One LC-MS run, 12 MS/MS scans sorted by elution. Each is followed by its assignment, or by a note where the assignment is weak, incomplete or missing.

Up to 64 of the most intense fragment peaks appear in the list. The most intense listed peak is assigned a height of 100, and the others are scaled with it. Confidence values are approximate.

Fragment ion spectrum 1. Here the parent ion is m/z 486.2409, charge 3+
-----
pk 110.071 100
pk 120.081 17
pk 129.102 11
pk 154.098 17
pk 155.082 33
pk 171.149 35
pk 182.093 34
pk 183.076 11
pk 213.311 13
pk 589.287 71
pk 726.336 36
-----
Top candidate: QAVVAFDHGYHGR (about even)
Labelled peaks:
110.071  imm. H
120.081  imm. F
182.093  b2-H2O+
183.076  b2-NH3+
589.287  y5+
726.336  y6+

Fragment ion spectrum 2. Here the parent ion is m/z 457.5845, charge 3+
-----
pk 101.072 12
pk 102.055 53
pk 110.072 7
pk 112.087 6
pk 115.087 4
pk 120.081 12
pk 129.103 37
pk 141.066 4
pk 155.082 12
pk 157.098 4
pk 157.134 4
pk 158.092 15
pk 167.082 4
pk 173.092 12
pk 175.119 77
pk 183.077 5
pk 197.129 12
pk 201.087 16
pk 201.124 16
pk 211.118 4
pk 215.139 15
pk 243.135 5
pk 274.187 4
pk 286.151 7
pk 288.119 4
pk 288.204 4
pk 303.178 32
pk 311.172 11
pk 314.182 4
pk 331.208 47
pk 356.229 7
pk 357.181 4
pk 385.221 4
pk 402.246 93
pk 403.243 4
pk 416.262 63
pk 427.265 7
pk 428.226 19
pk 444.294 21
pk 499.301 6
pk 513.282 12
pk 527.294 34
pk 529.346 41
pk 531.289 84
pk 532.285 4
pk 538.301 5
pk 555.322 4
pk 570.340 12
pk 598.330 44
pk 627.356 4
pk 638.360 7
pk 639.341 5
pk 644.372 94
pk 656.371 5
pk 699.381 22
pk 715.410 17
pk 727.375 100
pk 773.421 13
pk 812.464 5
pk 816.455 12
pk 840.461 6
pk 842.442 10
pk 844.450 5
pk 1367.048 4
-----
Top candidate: AREAVAELEAGVR (almost certain)
Mods: none | Formula: C57H99N19O20 | Theoretical neutral mass: 1369.7314 Da | Error: +0.2 ppm | Backbone bonds with an ion: 9 of 12
Labelled peaks:
102.055  imm. E
112.087  imm. R-NH3
129.103  int GV-CO
157.098  int GV
158.092  y1-NH3+
173.092  int EA-CO
175.119  y1+
183.077  int EA-H2O
201.087  int EA
211.118  b2-NH3+
215.139  int EL-CO
243.135  int EL
274.187  y2+
286.151  int RE
314.182  y3-NH3+
331.208  y3+
385.221  y4-NH3+
402.246  y4+
428.226  b4+
499.301  a5+
513.282  y5-H2O+
527.294  b5+
531.289  y5+
570.340  a6+
598.330  b6+
644.372  y6+
699.381  a7+
727.375  b7+
773.421  y7+
812.464  a8+
840.461  b8+
844.450  y8+
Looks chimeric with: KLNAQTADLLQR, 3+, precursor 457.60. Ions: y2+ 303.178, b3+ 356.229, y3+ 416.262, b4+ 427.265, y4+ 529.346, b5+ 555.322, b6+ 656.371, y6+ 715.410, y7+ 816.455, b8+ 842.442

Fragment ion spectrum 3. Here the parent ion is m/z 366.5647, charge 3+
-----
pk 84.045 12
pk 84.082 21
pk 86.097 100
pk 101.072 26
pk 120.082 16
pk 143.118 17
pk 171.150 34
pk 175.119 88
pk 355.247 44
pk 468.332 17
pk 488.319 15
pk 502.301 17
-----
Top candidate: RVVLQVLDR (almost certain)
Mods: none | Formula: C48H88N16O13 | Theoretical neutral mass: 1096.6717 Da | Error: +0.5 ppm | Backbone bonds with an ion: 4 of 8
Labelled peaks:
84.045  imm. Q-NH3
86.097  imm. L/I
101.072  imm. Q
175.119  y1+
355.247  b3+
468.332  b4+
502.301  y4+

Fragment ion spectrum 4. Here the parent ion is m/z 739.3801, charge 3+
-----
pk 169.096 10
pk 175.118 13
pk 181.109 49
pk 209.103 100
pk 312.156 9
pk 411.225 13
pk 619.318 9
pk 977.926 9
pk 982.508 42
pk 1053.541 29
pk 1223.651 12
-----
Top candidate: HAPDVVIC(cam)TGLAGGSAHVAVER (highly likely)
Mods: carbamidomethylation on C8 | Formula: C94H154N30O30S | Theoretical neutral mass: 2215.1168 Da | Error: +0.8 ppm | Backbone bonds with an ion: 6 of 21
Labelled peaks:
169.096  int AP
175.118  y1+
181.109  a2+
209.103  b2+
312.156  int PDV
411.225  int PDVV
619.318  b6+
982.508  y10+
1053.541  y11+
1223.651  y13+

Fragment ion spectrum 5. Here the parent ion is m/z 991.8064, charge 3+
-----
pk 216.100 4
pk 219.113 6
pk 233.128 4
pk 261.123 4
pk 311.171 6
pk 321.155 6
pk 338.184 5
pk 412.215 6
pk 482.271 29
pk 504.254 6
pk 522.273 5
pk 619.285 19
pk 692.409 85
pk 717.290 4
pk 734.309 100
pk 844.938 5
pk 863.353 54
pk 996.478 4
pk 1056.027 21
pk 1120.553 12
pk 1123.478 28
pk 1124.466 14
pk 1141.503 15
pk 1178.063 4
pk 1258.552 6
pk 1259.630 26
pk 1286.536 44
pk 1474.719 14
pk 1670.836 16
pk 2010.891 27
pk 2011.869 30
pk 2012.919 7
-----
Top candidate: FAERDDEPYYPVNTPTDRDGLLAYR (highly likely)
Mods: none | Formula: C132H193N35O44 | Theoretical neutral mass: 2972.3941 Da | Error: +1.1 ppm | Backbone bonds with an ion: 10 of 24
Labelled peaks:
219.113  b2+
233.128  int PY-CO
261.123  int PY
311.171  int PVN
321.155  y2-NH3+
338.184  y2+
482.271  y8++
504.254  b4+
619.285  b5+
692.409  y6+
717.290  b6-NH3+
734.309  b6+
863.353  b7+
1056.027  y18++
1120.553  y19++
1123.478  b9+
1141.503  b19++
1178.063  y20++
1259.630  y11-NH3+
1286.536  b10+
1474.719  y13-NH3+
1670.836  y15-NH3+
2010.891  b17+

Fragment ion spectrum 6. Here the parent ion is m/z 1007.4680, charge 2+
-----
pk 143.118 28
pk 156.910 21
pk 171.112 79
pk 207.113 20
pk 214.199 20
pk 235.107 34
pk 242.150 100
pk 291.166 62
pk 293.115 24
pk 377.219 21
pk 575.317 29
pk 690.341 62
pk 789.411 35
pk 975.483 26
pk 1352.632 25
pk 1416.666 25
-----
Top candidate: AVAYEGATM(ox)EWVDGNIGSK (highly likely)
Mods: oxidation on M9 | Formula: C87H132N22O31S | Theoretical neutral mass: 2012.9150 Da | Error: +3.2 ppm | Backbone bonds with an ion: 8 of 18
Labelled peaks:
143.118  a2+
171.112  b2+
207.113  int AY-CO
235.107  int AY
242.150  b3+
291.166  y3+
293.115  int YE
575.317  y6+
690.341  y7+
789.411  y8+
975.483  y9+
1352.632  y12+
1416.666  y14-CH4SO+

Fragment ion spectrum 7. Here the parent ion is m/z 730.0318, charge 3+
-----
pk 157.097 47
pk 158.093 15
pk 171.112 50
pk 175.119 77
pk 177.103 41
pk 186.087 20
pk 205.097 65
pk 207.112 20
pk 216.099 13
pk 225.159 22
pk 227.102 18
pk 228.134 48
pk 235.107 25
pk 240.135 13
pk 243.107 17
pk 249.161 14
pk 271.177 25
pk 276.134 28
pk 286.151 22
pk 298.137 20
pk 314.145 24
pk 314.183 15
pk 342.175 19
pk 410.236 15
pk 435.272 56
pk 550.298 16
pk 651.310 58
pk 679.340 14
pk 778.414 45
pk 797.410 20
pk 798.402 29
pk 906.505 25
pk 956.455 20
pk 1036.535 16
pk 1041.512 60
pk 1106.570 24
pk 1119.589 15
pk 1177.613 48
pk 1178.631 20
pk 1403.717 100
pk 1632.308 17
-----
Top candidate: GVIGGAGASDPEAAEKVEDLFR (highly likely)
Mods: none | Formula: C94H150N26O34 | Theoretical neutral mass: 2187.0808 Da | Error: -3.3 ppm | Backbone bonds with an ion: 9 of 21
Labelled peaks:
157.097  b2+
158.093  y1-NH3+
175.119  y1+
186.087  int GGA
216.099  int GAS
228.134  int IGG
243.107  int GGAG
298.137  int PEA
435.272  y3+
550.298  y4+
679.340  y5+
778.414  y6+
906.505  y7+
1177.613  y10+
1403.717  y12+

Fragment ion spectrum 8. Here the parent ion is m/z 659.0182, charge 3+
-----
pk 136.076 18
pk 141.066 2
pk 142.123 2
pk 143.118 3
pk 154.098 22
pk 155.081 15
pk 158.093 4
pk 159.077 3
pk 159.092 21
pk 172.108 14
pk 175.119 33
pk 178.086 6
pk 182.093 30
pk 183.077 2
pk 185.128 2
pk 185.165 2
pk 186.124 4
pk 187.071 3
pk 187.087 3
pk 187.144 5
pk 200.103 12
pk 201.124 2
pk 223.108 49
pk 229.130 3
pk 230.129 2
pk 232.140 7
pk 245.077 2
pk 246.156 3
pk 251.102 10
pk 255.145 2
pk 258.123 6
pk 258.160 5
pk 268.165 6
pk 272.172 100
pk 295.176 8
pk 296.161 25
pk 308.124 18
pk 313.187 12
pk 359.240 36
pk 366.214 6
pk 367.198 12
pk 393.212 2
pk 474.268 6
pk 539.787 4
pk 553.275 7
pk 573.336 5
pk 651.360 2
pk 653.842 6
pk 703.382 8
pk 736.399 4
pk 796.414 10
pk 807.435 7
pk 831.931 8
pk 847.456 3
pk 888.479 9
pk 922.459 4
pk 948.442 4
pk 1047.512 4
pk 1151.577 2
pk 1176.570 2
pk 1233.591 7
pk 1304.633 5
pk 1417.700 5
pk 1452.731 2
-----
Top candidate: QALAWVIDRDAYVDIAR (almost certain)
Mods: none | Formula: C89H139N25O26 | Theoretical neutral mass: 1974.0323 Da | Error: +0.2 ppm | Backbone bonds with an ion: 14 of 16
Labelled peaks:
136.076  imm. Y
158.093  y1-NH3+
159.077  int DA-CO
159.092  imm. W
172.108  a2+
175.119  y1+
182.093  b2-H2O+
183.077  b2-NH3+
185.128  int AL
187.071  int DA
200.103  b2+
229.130  y2-NH3+
230.129  int AW-CO
246.156  y2+
258.123  int AW
295.176  b3-H2O+
296.161  b3-NH3+
313.187  b3+
359.240  y3+
366.214  b4-H2O+
367.198  b4-NH3+
474.268  y4+
539.787  y9++
553.275  b5-NH3+
573.336  y5+
651.360  b6-H2O+
653.842  y11++
703.382  y12++
736.399  y6+
796.414  y13++
807.435  y7+
831.931  y14++
888.479  y15++
922.459  y8+
1151.577  b10-NH3+
1176.570  y10-NH3+

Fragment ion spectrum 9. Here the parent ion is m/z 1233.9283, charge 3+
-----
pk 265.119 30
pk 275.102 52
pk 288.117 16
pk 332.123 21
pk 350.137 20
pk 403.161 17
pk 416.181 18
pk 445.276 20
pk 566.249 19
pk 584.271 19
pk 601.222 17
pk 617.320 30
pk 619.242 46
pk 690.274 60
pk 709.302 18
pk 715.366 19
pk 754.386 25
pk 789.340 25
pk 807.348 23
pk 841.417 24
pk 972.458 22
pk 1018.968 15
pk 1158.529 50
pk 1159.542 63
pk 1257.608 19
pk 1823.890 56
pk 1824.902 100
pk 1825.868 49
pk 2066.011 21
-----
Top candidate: EYGATDAVITGDGGTLLGGQPVQQNVWMSHGDQVAK (highly likely)
Mods: none | Formula: C159H247N45O55S | Theoretical neutral mass: 3698.7635 Da | Error: -0.1 ppm | Backbone bonds with an ion: 11 of 35
Labelled peaks:
265.119  a2+
275.102  b2-H2O+
288.117  int ATD
332.123  b3-H2O+
350.137  b3+
403.161  b4-H2O+
445.276  y4+
617.320  y6+
619.242  b6-H2O+
690.274  b7-H2O+
754.386  y7+
789.340  b8-H2O+
807.348  b8+
841.417  y8+
972.458  y9+
1158.529  y10+
1159.542  y10+ isotope
1257.608  y11+
1823.890  y16+
1824.902  y16+ isotope
2066.011  y19+

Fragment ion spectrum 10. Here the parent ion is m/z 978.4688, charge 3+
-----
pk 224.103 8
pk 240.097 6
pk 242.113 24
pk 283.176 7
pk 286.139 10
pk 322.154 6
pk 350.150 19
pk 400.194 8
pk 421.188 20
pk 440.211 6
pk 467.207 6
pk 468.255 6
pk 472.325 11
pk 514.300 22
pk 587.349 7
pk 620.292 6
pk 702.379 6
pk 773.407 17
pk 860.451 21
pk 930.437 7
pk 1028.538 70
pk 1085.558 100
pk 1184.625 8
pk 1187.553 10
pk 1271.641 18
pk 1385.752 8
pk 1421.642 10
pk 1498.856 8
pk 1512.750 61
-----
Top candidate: YWAAQGGPVEQYAPGSWGPASADDLLAR (almost certain)
Mods: none | Formula: C133H189N35O41 | Theoretical neutral mass: 2932.3780 Da | Error: +2.2 ppm | Backbone bonds with an ion: 14 of 27
Labelled peaks:
224.103  int PGS-H2O
242.113  int PGS
322.154  a2+
350.150  b2+
421.188  b3+
472.325  y4+
587.349  y5+
620.292  b5+
702.379  y6+
773.407  y7+
860.451  y8+
930.437  b9+
1028.538  y10+
1085.558  y11+
1187.553  b11+
1271.641  y12+
1421.642  b13+
1512.750  y15+

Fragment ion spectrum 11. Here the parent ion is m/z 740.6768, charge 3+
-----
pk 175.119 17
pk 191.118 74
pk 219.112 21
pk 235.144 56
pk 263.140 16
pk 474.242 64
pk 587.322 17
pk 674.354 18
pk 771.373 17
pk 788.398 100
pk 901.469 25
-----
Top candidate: YVSSEEFTNDFINSIANNR (highly likely)
Mods: none | Formula: C96H142N26O35 | Theoretical neutral mass: 2219.0131 Da | Error: -2.0 ppm | Backbone bonds with an ion: 7 of 18
Labelled peaks:
175.119  y1+
235.144  a2+
263.140  b2+
474.242  y4+
587.322  y5+
674.354  y6+
771.373  y7-NH3+
788.398  y7+
901.469  y8+

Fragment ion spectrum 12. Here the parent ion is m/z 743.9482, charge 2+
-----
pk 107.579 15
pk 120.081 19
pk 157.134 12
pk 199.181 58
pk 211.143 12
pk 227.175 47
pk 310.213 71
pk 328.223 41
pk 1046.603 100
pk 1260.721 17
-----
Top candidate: LLTLPEGAVGYLLK (about even)
Labelled peaks:
199.181  a2+
211.143  int LP
227.175  b2+
310.213  b3-H2O+
328.223  b3+
1046.603  y10+
1260.721  y12+

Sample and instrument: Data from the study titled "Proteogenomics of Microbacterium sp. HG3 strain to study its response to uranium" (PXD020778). The sample was sourced from Microbacterium sp. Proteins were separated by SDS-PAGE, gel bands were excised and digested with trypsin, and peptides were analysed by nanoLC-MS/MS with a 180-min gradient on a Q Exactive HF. Experimental condition: strain: HG3. Proteolysis was carried out with trypsin. Data acquired on Q Exactive HF.